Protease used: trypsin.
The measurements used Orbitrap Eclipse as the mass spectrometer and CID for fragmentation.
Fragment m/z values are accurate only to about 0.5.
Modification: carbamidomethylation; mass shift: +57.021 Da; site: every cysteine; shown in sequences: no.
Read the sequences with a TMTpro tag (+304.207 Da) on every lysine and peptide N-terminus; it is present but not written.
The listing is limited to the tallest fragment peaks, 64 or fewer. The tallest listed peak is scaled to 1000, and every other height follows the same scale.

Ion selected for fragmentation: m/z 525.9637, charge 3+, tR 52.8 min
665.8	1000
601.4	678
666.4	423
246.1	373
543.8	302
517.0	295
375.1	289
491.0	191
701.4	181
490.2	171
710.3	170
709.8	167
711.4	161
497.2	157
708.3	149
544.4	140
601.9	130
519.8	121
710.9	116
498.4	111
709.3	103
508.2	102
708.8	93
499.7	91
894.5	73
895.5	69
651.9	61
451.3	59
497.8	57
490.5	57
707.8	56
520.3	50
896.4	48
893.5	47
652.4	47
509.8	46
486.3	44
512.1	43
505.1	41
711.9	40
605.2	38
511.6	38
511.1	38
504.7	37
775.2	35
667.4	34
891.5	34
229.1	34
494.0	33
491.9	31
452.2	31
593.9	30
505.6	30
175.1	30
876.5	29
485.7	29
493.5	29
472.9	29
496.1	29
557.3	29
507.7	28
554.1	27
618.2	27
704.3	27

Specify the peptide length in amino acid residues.
A total of 11 residues.

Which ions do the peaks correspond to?
y_1 at 175.1, y_2 at 246.1, y_3 at 375.1, y_4 at 490.2, y_5 at 605.2, y_6 at 704.3, y_7 at 775.2, b_6^2 at 486.3, b_7^2 at 543.8, b_8^2 at 601.4, b_9^2 at 665.8, b_10^2 at 701.4, b_2-17 at 557.3

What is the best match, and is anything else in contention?
RLVQAVDDEAR - 0.99